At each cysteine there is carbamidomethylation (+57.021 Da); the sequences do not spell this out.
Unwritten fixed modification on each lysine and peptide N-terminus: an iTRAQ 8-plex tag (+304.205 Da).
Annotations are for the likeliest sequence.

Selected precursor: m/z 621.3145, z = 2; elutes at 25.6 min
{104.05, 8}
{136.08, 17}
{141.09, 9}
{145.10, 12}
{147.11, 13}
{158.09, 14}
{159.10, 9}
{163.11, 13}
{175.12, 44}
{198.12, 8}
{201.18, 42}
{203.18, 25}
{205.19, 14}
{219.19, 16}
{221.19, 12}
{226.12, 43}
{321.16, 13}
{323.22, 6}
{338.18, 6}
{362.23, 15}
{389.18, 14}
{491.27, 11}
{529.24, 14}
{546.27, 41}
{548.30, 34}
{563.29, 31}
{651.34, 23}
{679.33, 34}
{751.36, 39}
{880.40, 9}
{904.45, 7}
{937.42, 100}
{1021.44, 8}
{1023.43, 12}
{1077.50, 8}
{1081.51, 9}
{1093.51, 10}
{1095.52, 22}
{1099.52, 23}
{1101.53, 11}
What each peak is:
immonium M	104.05
immonium Y	136.08
y1-NH3	158.09
y1	175.12
internal PQ-CO	198.12
internal PQ	226.12
y2-NH3	321.16
y2	338.18
b1	362.23
internal PQY	389.18
b2	491.27
y4-NH3	546.27
b3	548.30
y4	563.29
a4	651.34
b4	679.33
y6	751.36
y7	880.40
b6	904.45
Possible sequences:
#1 GEGMPQYR (confidence 0.99)
Mods: only the fixed ones
Formula: C46[13C]7H84N15[15N]O16S
Theoretical neutral mass: 1240.6177 Da
Mass error: -2.6 ppm
Intensity explained: 52%
Bonds covered: 6 of 7
Order not shown by the fragments: P5-Q6

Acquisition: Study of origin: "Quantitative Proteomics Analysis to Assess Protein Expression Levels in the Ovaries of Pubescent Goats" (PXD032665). Sampled organism(s): Capra hircus. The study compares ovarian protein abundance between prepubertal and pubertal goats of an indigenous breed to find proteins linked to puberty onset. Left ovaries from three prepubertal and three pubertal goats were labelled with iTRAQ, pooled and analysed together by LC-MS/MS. Sample conditions: strain: Anhui white goat; material: ovary; itraq mix: prepubertal and pubertal ovaries. Proteolytic enzyme: trypsin. Measurements were performed with Q Exactive HF as the instrument.